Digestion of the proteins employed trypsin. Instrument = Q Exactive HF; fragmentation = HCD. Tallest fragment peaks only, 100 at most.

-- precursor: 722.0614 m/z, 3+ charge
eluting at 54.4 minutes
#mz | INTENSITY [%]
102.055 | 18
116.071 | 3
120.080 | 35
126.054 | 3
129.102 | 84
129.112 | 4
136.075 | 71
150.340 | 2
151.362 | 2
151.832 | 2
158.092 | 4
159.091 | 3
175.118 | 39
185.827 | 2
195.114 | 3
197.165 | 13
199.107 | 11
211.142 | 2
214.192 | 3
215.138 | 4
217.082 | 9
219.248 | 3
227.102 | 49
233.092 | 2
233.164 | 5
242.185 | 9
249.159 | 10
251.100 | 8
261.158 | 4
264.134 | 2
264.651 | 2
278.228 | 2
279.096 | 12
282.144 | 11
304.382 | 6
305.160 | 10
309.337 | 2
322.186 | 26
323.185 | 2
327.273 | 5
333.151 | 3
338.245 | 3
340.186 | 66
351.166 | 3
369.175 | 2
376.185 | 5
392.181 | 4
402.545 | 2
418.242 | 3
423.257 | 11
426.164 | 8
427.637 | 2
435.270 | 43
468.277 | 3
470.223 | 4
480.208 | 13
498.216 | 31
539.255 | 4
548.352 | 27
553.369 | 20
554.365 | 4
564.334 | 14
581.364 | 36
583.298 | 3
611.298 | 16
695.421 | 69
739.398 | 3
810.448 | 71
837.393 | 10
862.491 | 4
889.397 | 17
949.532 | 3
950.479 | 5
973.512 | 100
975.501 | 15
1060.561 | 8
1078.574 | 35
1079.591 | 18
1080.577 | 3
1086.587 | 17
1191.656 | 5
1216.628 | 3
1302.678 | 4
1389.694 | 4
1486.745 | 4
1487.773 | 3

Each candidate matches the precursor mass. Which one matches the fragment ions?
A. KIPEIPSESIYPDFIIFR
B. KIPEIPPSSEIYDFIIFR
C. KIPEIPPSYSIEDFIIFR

Choice B, KIPEIPPSSEIYDFIIFR.

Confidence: 99%
Ions assigned: 973.512 y7 | 136.075 immonium Y | 810.448 y6 | 695.421 y5 | 340.186 internal IPE | 227.102 internal PE | 435.270 y3 | 175.118 y1 | 581.364 b5 | 120.080 immonium F | 1078.574 b10 | 498.216 internal PPSSE | 548.352 y4 | 322.186 y2 | 553.369 a5 | 102.055 immonium E | 1086.587 y8 | 611.298 internal PPSSEI | 564.334 b5-NH3 | 279.096 internal YD | 199.107 internal PE-CO | 282.144 internal PPS | 305.160 y2-NH3 | 242.185 b2 | 217.082 internal SE | 426.164 internal YDF | 251.100 internal YD-CO | 1060.561 b10-H2O | 233.164 internal FI-CO | 376.185 internal DFI | 1191.656 b11 | 862.491 b8 | 392.181 internal IYD | 1486.745 y12 | 129.112 immonium R | 158.092 y1-NH3 | 261.158 internal FI | 1302.678 y10 | 1389.694 y11 | 949.532 b9 | 418.242 y3-NH3 | 468.277 b4 | 214.192 a2 | 195.114 internal PP | 369.175 internal PPSS | 211.142 internal IP | 264.134 internal PPS-H2O